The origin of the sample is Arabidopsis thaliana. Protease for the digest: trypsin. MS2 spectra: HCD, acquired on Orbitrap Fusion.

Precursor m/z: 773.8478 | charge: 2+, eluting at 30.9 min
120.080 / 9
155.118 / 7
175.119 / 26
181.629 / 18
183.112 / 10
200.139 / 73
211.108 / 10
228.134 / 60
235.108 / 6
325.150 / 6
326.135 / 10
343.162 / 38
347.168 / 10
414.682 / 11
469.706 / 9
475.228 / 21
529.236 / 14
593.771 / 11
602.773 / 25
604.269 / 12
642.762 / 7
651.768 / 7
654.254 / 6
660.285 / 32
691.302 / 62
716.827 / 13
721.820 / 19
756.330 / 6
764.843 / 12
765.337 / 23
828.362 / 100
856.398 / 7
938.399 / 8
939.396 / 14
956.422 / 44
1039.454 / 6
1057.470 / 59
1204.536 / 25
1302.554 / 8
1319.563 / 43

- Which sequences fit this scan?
  * NLDFTQHSEQGDR	high

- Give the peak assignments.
  immonium F (120.080), y1 (175.119), a2 (200.139), b2-NH3 (211.108), b2 (228.134), b3-H2O (325.150), b3-NH3 (326.135), b3 (343.162), y3 (347.168), y7 2+ (414.682), y8-H2O 2+ (469.706), y4 (475.228), y9 2+ (529.236), y10-H2O 2+ (593.771), y10 2+ (602.773), y5 (604.269), y11-NH3 2+ (651.768), y11 2+ (660.285), y6 (691.302), y12 2+ (716.827), precursor-H2O 2+ (764.843), precursor-NH3 2+ (765.337), y7 (828.362), b7 (856.398), y8-H2O (938.399), y8-NH3 (939.396), y8 (956.422), y9-H2O (1039.454), y9 (1057.470), y10 (1204.536), y11 (1319.563)

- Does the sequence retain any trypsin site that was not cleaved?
  Missed sites: 0.